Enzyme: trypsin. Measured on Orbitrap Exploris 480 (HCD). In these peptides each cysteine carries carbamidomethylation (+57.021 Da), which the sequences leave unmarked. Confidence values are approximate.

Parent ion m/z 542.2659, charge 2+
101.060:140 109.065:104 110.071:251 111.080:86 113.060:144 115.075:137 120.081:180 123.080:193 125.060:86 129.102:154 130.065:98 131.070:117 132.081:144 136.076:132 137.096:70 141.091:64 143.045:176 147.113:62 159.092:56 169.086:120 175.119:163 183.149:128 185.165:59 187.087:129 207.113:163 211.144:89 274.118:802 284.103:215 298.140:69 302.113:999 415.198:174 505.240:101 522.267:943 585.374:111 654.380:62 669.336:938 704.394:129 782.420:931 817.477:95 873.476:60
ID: DWLFPSYR
Posterior probability: 99%
Monoisotopic mass: 1082.5185 Da
Cleavages seen: 4 of 7
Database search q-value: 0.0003
Precursor neutral mass: 1082.517 Da
Identified fragments:
101.060 140 n/a
109.065 104 n/a
110.071 251 n/a
111.080 86 n/a
113.060 144 n/a
115.075 137 n/a
120.081 180 immonium F
123.080 193 n/a
125.060 86 n/a
129.102 154 n/a
130.065 98 n/a
131.070 117 n/a
132.081 144 n/a
136.076 132 immonium Y
137.096 70 n/a
141.091 64 n/a
143.045 176 n/a
147.113 62 n/a
159.092 56 immonium W
169.086 120 n/a
175.119 163 y1
183.149 128 n/a
185.165 59 n/a
187.087 129 n/a
207.113 163 n/a
211.144 89 n/a
274.118 802 a2
284.103 215 b2-H2O
298.140 69 n/a
302.113 999 b2
415.198 174 b3
505.240 101 y4-NH3
522.267 943 y4
585.374 111 n/a
654.380 62 n/a
669.336 938 y5
704.394 129 n/a
782.420 931 y6
817.477 95 n/a
873.476 60 n/a